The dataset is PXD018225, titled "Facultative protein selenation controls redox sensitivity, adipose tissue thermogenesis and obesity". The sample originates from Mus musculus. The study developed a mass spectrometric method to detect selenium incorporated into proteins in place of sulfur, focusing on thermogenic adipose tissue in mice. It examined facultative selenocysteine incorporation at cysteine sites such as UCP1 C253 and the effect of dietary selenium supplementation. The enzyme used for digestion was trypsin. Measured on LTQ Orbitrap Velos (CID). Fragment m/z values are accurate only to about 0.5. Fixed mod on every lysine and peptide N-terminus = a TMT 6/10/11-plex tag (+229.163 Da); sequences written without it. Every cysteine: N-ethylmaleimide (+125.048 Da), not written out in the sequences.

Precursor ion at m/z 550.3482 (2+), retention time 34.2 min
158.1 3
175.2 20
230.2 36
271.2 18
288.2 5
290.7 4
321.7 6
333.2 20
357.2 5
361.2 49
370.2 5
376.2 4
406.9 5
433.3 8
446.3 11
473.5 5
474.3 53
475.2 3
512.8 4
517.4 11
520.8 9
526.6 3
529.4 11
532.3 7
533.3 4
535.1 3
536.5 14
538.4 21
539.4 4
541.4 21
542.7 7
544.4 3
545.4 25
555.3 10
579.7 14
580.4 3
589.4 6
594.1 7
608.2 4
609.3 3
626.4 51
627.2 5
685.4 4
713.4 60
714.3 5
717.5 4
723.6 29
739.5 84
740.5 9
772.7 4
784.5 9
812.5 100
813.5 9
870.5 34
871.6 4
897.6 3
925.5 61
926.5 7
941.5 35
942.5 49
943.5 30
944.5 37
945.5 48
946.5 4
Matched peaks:
158.1 y1-NH3+
175.2 y1+
271.2 y2-NH3+
288.2 y2+
333.2 a1+
361.2 b1+
446.3 a2+
474.3 b2+
475.2 b2+ 13C
517.4 a3+
538.4 y5-NH3+
539.4 y5-NH3+ 13C
541.4 precursor-H2O++
545.4 b3+
555.3 y5+
626.4 y6+
627.2 y6+ 13C
685.4 a5+
713.4 b5+
714.3 b5+ 13C
739.5 y7+
740.5 y7+ 13C
784.5 a6+
812.5 b6+
813.5 b6+ 13C
897.6 a7+
925.5 b7+
926.5 b7+ 13C
ID: MIAPAVLR
P(correct): 99%
Modified residues: only the fixed ones
Molecular formula: C47[13C]4H91N12[15N]O11S
Theoretical neutral mass: 1098.6786 Da
Species: Mus musculus
Residues whose order the peaks leave open: P4-A5